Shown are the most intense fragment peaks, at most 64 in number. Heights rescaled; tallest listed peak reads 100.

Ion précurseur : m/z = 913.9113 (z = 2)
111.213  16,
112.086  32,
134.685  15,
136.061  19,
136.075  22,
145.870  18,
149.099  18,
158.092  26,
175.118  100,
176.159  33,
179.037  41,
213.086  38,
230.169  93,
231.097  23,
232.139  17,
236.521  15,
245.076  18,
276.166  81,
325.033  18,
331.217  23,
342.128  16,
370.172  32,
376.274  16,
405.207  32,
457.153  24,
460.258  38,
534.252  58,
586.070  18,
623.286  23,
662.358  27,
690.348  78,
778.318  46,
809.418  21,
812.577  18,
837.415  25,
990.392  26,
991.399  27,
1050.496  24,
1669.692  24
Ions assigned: imm(R-NH3) (112.086) | y1-NH3 (158.092) | y1 (175.118) | internal PD (213.086) | cleaved tag (230.169) | internal ET (231.097) | internal DE (245.076) | y2 (276.166) | b1 (331.217) | internal PDE (342.128) | y3 (405.207) | internal PDED (457.153) | b2 (460.258) | y4 (534.252) | a4 (662.358) | b4 (690.348) | y6 (778.318) | a5 (809.418) | b5 (837.415) | y8 (990.392) | y8 M+1 (991.399)
Sequences that fit:
  (+229.16)-TETEFPDEDEETR (confidence 0.99)
Mods: a TMT 6/10/11-plex tag on the N-terminus
Chemical formula: C73[13C]4H116N17[15N]O33
Calculated mass: 1825.8057 Da
Intensity explained: 69%
Bonds covered: 9 of 12
Protein match: RNA-binding protein 33 (RBM33, Q96EV2)
Residues: 776-788

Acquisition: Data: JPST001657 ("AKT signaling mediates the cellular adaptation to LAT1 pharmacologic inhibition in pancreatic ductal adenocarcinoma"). Organism: Homo sapiens. Conditions of this sample: strain: MIA PaCa-2; material: cells. The proteins underwent trypsin digestion. The data come from Q Exactive.